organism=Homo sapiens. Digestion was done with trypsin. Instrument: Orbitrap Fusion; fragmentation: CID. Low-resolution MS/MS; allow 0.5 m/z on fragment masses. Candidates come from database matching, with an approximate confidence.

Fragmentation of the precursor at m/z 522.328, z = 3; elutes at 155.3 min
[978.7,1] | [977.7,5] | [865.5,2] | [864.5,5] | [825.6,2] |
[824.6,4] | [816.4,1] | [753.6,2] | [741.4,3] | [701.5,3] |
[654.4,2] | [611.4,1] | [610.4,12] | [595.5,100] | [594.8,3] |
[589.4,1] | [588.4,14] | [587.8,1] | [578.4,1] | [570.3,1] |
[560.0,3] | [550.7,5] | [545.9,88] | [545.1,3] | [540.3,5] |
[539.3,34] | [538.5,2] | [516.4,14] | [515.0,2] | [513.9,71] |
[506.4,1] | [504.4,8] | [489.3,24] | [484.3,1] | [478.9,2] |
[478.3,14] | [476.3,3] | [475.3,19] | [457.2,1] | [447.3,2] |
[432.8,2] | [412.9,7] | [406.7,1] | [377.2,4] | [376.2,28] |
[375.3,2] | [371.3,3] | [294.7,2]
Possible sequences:
1) [TMT6plex]-K[TMT6plex]EPYNVK[TMT6plex] (confidence 0.85)
Chemical formula: C64[13C]12H124N13[15N]3O18
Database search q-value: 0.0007
Protein's organism: Homo sapiens
Observed mass: 1563.962 Da
Residues the ladder does not order: K1-N5
Peak identities: 376.2 (y(1)); 475.3 (y(2)); 545.9 (b(5)++); 595.5 (b(6)++); 516.4 (prec-H2O+++); 377.2 (y(1) 13C); 476.3 (y(2) 13C)